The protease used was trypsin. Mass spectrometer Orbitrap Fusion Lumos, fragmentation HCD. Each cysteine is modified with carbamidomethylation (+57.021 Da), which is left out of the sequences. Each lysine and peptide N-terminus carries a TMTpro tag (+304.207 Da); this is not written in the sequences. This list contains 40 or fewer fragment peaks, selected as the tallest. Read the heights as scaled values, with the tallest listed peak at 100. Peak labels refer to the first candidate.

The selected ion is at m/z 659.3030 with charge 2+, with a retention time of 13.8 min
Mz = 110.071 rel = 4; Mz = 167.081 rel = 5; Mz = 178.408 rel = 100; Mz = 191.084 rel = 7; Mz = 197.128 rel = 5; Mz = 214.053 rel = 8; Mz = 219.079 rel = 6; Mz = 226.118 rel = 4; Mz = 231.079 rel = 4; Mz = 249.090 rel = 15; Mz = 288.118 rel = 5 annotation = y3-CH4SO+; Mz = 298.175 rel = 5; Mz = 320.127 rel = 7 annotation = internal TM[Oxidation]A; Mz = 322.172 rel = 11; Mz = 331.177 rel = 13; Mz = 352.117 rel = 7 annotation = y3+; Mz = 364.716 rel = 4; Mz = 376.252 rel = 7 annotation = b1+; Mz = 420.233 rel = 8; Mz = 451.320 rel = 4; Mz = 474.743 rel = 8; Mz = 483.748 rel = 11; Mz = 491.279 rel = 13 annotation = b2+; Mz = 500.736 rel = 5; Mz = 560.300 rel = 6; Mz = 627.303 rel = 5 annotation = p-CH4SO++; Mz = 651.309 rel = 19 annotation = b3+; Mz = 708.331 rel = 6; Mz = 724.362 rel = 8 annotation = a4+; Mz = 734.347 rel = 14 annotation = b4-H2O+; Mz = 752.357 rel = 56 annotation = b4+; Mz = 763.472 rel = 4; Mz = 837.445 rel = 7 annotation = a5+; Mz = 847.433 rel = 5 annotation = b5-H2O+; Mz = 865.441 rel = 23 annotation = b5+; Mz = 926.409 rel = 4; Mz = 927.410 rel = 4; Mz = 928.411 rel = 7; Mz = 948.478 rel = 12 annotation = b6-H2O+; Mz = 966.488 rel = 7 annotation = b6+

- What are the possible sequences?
  #1 ADCTITM[Oxidation]AD - very high, 99%

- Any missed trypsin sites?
  Zero missed sites.

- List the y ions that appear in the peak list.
  y3.

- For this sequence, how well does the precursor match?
  Taking 659.3029 as the calculated m/z, the error equals +0.1 ppm.

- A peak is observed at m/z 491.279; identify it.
  It is b2+ at m/z 491.279: the first 2 residues (AD), charge 1+.